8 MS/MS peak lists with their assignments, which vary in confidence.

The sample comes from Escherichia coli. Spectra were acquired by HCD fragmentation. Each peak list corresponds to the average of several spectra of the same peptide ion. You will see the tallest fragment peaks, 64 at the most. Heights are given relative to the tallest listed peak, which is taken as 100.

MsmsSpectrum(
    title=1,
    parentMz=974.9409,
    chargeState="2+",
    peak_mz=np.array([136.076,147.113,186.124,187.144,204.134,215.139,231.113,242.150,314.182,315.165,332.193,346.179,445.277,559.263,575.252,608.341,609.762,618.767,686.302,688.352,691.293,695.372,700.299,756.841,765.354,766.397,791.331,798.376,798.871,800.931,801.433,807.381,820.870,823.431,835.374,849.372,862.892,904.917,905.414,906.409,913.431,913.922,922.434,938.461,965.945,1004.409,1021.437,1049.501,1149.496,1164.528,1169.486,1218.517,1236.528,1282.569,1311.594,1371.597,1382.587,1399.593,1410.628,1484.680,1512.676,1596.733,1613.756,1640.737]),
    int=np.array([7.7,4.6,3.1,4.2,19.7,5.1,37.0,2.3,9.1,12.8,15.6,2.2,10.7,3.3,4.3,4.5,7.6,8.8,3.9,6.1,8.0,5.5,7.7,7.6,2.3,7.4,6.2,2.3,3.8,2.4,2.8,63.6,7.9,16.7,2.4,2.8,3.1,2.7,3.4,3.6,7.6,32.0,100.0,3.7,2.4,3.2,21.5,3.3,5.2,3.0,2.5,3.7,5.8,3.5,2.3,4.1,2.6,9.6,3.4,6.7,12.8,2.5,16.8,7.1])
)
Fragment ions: y1 +K (147.113); y6 (688.352); y9 +HSH (1049.501); y10 +N(+0.98) (1164.528); y11 +F (1311.594); b2 +TL (215.139); b3 +M (346.179); a2 (187.144); p-H2O++ (965.945); immonium Y (136.076)
Best hit: TLMYEFN(+0.98)HSHPSEVEK
Confidence: 0.90

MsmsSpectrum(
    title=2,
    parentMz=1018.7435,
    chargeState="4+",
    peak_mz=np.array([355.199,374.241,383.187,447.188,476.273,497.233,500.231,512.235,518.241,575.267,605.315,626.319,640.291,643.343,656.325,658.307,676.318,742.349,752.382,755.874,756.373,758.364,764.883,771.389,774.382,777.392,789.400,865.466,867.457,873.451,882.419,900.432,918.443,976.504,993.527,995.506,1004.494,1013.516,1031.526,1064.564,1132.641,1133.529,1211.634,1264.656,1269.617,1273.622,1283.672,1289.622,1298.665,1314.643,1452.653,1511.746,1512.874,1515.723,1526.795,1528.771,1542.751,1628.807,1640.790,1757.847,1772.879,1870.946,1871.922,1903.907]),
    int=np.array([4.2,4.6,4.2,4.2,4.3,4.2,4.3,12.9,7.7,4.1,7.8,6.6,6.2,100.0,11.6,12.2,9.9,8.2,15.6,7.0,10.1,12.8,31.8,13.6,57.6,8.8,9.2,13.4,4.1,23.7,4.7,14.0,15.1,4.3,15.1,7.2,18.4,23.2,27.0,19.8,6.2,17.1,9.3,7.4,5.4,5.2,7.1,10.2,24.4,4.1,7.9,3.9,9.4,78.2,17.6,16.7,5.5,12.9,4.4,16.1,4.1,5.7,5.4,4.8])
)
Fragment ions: b5 (518.241); b6 +G (575.267); b7 +T (676.318); b8 +I (789.400); b9 +E (918.443); b10 +L (1031.526); b13 +PEG (1314.643); b15 +VE (1542.751); b17 +MV (1772.879); b18 +M (1903.907); b5-H2O (500.231); b7-H2O (658.307); b8-H2O (771.389); b9-H2O (900.432); b10-H2O (1013.516)
Best hit: TTDVTGTIELPEGVEMVMPGDN(+0.98)IKM(+15.99)VVTLIHPIAM(+15.99)DDG
Confidence: 0.30
Runners-up: TTDVTGTIELPEGVEMVM(+15.99)PGDN(+0.98)IKM(+15.99)VVTLIHPIAMDDG, 0.20; TTDVTGTIELPEGVEM(+15.99)VM(+15.99)PGDN(+0.98)IKMVVTLIHPIAMDDG, 0.15; TTDVTGTIELPEGVEMVM(+15.99)PGDN(+0.98)IKMVVTLIHPIAM(+15.99)DDG, 0.10

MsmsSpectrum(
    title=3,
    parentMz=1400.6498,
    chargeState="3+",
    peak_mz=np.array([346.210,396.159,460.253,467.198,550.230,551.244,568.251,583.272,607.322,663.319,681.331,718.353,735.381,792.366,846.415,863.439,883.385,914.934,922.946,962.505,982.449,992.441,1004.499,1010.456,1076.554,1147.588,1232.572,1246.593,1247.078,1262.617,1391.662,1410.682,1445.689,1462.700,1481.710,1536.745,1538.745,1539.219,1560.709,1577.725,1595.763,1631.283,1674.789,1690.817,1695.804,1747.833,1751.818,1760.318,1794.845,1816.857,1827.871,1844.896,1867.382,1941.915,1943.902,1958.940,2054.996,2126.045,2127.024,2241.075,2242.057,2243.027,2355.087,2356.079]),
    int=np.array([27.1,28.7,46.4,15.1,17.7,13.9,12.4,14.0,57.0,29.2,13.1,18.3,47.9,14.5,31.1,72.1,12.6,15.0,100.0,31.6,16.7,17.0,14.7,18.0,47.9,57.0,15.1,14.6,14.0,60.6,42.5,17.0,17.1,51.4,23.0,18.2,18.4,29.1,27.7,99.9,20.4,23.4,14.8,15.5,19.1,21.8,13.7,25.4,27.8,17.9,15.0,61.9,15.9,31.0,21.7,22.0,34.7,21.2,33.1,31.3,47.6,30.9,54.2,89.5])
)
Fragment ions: y3 +AQK (346.210); y4 +N (460.253); y5 +F (607.322); y6 +Q (735.381); y7 +Q (863.439); y8 +V (962.505); y9 +N (1076.554); y10 +A (1147.588); y11 +N(+0.98) (1262.617); y12 +E (1391.662); y13 +A (1462.700); y14 +D (1577.725); y15 +I (1690.817); y16 +G (1747.833); y17 +P (1844.896); y17++ (922.946); y25++ (1410.682); y27++ +AA (1481.710); y28++ +D (1539.219); y29++ +I (1595.763); y30++ +A (1631.283); y31++ +E (1695.804); y32++ +E (1760.318); y33++ +L (1816.857); y34++ +T (1867.382); b3 +TMY (396.159); b4 +A (467.198); b5 +T (568.251); b6 +L (681.331); b9 +EEA (1010.456); b14 (1536.745); b16 +EE (1794.845); b17 +F (1941.915); b18 +L (2054.996); b19 +A (2126.045); b20 +D (2241.075); b21 +N(+0.98) (2356.079); y6-NH3 (718.353); y7-NH3 (846.415); y13-NH3 (1445.689); y14-NH3 (1560.709); y17-NH3 (1827.871); y21-NH3 (2242.057); y32-NH3++ (1751.818); b5-H2O (550.230); b6-H2O (663.319); b7-H2O (792.366); b9-H2O (992.441); b23-H2O++ (1246.593); b23-NH3++ (1247.078); a9 (982.449); int. PGIDAE (583.272); b19 M+1 (2127.024); y21-NH3 M+1 (2243.027)
Best hit: TMYATLEEAIDAAREEFLADN(+0.98)PGIDAEN(+0.98)ANVQQFNAQK
Confidence: 0.98

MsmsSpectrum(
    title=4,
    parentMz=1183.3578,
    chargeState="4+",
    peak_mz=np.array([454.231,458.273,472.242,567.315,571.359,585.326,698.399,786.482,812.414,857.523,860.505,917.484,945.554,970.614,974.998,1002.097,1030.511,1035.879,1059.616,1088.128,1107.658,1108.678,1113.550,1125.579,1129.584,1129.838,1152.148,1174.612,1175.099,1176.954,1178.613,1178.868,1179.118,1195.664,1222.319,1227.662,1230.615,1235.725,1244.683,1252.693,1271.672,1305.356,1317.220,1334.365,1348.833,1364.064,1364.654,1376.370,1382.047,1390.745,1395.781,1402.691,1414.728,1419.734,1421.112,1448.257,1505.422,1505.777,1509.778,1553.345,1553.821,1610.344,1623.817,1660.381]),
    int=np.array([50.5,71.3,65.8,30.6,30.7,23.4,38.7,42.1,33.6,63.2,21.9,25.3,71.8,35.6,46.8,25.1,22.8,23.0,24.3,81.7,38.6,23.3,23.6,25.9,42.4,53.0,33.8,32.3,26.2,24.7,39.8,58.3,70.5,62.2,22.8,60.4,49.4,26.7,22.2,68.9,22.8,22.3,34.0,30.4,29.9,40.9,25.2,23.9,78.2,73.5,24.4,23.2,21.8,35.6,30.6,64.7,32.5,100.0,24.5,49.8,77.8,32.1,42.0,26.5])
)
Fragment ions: y4 (458.273); y5 +L (571.359); y7 +SK (786.482); y8 +A (857.523); y9 +L (970.614); y10 +H (1107.658); y11 +Q (1235.725); y12 +L (1348.833); y16++ (860.505); y18++ +GL (945.554); y19++ +L (1002.097); y20++ +N(+0.98) (1059.616); y21++ +G (1088.128); y28++ (1505.777); y43++++ (1129.838); b5 (472.242); b6 +I (585.326); b15 (1509.778); b16 +N (1623.817); b16++ (812.414); b19++ +PID (974.998); b26++ (1364.654); y24-H2O++ (1244.683); b5-H2O (454.231); b6-H2O (567.315); b11-H2O (1030.511); p-H2O++++ (1178.868); p-NH3++++ (1179.118); y10 M+1 (1108.678)
Best hit: TIAGEIGSSTMPHKVNPIDFEN(+0.98)SEGN(+0.98)LGLSNAVLQHLASKLPVSR
Confidence: 0.90

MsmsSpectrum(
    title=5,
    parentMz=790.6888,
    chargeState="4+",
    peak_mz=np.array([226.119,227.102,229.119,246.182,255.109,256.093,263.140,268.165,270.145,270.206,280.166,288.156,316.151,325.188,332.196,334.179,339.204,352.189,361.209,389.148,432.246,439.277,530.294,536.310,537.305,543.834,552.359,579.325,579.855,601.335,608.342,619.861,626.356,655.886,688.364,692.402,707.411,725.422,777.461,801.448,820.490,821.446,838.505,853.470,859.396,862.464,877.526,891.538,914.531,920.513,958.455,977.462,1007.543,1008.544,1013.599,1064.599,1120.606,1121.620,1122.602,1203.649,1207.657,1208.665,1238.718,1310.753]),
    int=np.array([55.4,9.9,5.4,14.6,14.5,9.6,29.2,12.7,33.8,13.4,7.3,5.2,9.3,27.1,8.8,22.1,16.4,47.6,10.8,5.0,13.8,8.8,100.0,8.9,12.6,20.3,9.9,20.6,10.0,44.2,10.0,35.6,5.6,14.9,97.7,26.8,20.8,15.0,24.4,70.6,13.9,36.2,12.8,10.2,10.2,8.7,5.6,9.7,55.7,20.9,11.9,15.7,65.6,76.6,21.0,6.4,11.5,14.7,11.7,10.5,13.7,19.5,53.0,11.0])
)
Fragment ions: y4 (332.196); y6 +PT (530.294); y7 +A (601.335); y8 +S (688.364); y9 +L (801.448); y10 +L (914.531); y11 +V (1013.599); y13 +PQ (1238.718); y13++ (619.861); b3 +SSL (288.156); b7 (626.356); b8 +V (725.422); b9 +L (838.505); b11 +PE (1064.599); b3-H2O (270.145); b6-H2O (537.305); b7-H2O (608.342); b8-H2O (707.411); b9-H2O (820.490); int. PQ (226.119); int. PE (227.102); int. LD (229.119); int. PVA (268.165); int. PQV (325.188); int. PVAA (339.204); int. LDC(+57.02) (389.148)
Best hit: SSLPVAAVLPELLTALDC(+57.02)APQVLLSAPTGAGK
Confidence: 0.90

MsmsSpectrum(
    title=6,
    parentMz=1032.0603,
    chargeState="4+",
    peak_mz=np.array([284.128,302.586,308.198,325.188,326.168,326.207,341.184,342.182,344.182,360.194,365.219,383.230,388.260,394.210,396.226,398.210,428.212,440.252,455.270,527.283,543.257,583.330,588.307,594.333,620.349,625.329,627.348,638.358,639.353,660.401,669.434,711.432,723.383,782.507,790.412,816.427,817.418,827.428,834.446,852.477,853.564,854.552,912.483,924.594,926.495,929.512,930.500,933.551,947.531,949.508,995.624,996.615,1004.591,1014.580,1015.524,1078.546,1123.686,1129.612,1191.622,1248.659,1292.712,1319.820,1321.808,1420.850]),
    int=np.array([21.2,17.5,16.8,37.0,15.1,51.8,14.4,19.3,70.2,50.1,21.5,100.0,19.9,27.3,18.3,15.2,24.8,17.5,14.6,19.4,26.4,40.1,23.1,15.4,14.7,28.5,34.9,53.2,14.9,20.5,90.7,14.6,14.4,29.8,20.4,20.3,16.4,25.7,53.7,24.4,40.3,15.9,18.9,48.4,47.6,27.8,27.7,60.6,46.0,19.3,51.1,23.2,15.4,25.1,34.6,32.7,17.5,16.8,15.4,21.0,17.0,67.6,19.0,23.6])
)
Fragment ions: y4 (388.260); y7 +PAI (669.434); y8 +L (782.507); y9 +A (853.564); y10 +A (924.594); y11 +A (995.624); y12 +Q (1123.686); y14 +PV (1319.820); y14++ (660.401); y15 +T (1420.850); b8 (834.446); b9 +L (947.531); b8-H2O (816.427); b8-NH3 (817.418); b9-H2O (929.512); b9-NH3 (930.500); int. LPP (308.198); int. PVQ (325.188); int. QAAA (342.182); int. PPAQ (394.210); int. PVQA (396.226); y11 M+1 (996.615)
Best hit: TAFSTLNVLPPAQLTN(+0.98)LN(+0.98)ELGYLTMTPVQAAALPAILAGK
Confidence: 0.90

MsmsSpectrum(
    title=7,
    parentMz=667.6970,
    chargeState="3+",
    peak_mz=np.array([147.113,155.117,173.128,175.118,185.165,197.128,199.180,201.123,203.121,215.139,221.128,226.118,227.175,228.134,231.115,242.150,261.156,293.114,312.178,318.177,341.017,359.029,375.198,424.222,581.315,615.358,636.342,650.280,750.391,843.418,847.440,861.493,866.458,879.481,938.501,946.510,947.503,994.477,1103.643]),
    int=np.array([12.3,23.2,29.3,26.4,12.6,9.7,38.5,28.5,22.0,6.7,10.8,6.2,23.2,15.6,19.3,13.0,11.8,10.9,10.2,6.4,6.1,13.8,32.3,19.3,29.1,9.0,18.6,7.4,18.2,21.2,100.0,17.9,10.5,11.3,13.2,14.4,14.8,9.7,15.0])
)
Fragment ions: y1 +R (175.118); y6 (636.342); y7 +N (750.391); y8 +P (847.440); y8++ (424.222); y9 +V (946.510); b2 +TV (201.123); b9 (843.418); b10-H2O (938.501); a2 (173.128); int. VP (197.128); int. IGF (318.177); y9 M+1 (947.503)
Best hit: TVAVNTAGELVVPNGSIGFR
Confidence: 0.90

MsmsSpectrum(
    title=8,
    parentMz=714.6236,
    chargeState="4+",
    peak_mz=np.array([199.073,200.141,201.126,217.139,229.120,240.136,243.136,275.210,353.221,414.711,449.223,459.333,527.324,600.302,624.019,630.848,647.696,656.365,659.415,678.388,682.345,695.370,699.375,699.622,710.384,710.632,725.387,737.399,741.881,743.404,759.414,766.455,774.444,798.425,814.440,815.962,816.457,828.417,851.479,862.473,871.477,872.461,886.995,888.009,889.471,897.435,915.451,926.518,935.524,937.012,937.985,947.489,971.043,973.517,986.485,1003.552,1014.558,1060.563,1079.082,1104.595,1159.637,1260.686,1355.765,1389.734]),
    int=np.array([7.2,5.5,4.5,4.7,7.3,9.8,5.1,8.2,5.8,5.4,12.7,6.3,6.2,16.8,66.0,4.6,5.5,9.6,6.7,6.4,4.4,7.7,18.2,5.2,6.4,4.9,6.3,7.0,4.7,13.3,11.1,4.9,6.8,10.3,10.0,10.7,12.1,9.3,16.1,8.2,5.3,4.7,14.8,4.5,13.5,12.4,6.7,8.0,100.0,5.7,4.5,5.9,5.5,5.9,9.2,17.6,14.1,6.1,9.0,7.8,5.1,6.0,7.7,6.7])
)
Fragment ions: y2 +KK (275.210); y12++ (743.404); y16++ (937.985); y21+++ (816.457); b7 (737.399); b19++ (1060.563); y14-H2O++ (828.417); y15-NH3++ (872.461); b14-H2O++ (725.387); p-NH3++++ (710.384); p-NH3++++ M+1 (710.632)
Best hit: TGHLLSQPFNSSTPVLYYNKDAFKK
Confidence: 0.75